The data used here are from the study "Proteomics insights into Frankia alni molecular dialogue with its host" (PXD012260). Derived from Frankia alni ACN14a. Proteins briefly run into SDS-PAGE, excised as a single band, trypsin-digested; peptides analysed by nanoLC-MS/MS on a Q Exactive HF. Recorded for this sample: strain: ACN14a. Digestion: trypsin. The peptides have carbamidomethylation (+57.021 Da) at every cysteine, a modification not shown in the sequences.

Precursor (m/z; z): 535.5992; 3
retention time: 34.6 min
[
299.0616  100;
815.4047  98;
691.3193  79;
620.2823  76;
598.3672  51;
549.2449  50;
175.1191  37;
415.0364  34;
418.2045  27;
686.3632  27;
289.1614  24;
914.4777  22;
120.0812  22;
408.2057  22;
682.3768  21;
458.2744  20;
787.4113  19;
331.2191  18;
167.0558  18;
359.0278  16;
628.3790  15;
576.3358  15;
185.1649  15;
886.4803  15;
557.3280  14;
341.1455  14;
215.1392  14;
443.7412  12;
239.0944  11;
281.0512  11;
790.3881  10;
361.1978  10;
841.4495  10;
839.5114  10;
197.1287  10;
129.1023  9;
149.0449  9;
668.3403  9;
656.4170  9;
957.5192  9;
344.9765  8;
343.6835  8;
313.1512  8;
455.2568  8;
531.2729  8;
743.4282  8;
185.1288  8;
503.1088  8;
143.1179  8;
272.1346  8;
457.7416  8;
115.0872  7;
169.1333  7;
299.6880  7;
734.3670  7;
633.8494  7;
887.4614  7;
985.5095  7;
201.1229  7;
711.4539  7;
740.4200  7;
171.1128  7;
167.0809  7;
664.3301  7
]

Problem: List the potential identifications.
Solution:
- FGRPVEEVAAMENR - 0.99

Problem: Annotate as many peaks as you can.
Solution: 120.08 (Imm-F), 143.12 (internal VA-CO), 169.13 (internal PV-CO), 171.11 (internal VA), 175.12 (y1), 197.13 (internal PV), 272.13 (y2-NH3), 289.16 (y2), 343.68 (b6++), 361.20 (b3), 408.21 (b7++), 418.20 (y3), 457.74 (b8++), 549.24 (y4), 620.28 (y5), 686.36 (b6), 691.32 (y6), 787.41 (a7), 790.39 (y7), 815.40 (b7), 886.48 (a8), 914.48 (b8), 957.52 (a9), 985.51 (b9)

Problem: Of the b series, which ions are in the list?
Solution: b3, b6, b7, b8 and b9.

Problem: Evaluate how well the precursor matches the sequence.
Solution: Using the theoretical m/z of 535.5998, one obtains an error of -1.2 ppm.